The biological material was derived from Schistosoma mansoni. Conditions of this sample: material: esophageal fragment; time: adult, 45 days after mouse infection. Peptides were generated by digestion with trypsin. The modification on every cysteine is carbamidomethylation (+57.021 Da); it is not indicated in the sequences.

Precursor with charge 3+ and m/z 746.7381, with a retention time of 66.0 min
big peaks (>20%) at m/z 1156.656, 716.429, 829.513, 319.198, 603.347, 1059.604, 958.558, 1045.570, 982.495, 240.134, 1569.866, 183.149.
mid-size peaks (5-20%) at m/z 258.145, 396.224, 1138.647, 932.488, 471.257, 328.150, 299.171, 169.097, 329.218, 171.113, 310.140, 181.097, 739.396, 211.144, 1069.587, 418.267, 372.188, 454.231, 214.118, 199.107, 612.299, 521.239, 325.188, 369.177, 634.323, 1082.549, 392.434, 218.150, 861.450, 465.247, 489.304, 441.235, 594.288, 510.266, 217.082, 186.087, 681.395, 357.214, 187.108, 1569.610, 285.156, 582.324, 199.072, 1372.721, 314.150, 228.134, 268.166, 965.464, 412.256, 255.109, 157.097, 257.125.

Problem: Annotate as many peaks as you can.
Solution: 1156.656 [y11], 716.429 [y7], 829.513 [y8], 319.198 [y3], 603.347 [y6], 1059.604 [y10], 958.558 [y9], 240.134 [b3-H2O], 183.149 [int(PL-CO)], 258.145 [b3], 396.224 [int(PLGQ)], 1138.647 [y11-H2O], 932.488 [y18-H2O²⁺], 471.257 [b5], 328.150 [int(EPT)], 299.171 [int(LGQ)], 169.097 [b2-H2O], 329.218 [a4], 171.113 [int(AV)], 310.140 [int(EPT-H2O)], 181.097 [int(PT-H2O)], 211.144 [int(PL)], 418.267 [y4], 372.188 [int(SAVN)], 454.231 [b5-NH3], 214.118 [int(VN)], 199.107 [int(PT)], 612.299 [int(PLGQSE)], 325.188 [int(NPL)], 1082.549 [b11], 218.150 [y2], 489.304 [y5], 441.235 [int(PTEL)], 217.082 [int(SE)], 186.087 [int(GQ)], 681.395 [b7], 357.214 [b4], 187.108 [b2], 285.156 [int(AVN)], 199.072 [int(SE-H2O)], 1372.721 [y13], 228.134 [int(LN)], 268.166 [int(PLG)], 412.256 [int(LLNA)]

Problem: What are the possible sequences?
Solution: VSAVNPLGQSEPTELLNAVTAK, probability 0.99

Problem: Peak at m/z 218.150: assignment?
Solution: The annotation at m/z 218.150 is y2, which stands for the last 2 residues (AK), charge 1+.

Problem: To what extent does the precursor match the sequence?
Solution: Referenced to the computed m/z of 746.7374, the error is +1.0 ppm.

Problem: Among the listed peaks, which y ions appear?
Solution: y2, y3, y4, y5, y6, y7, y8, y9, y10, y11 and y13.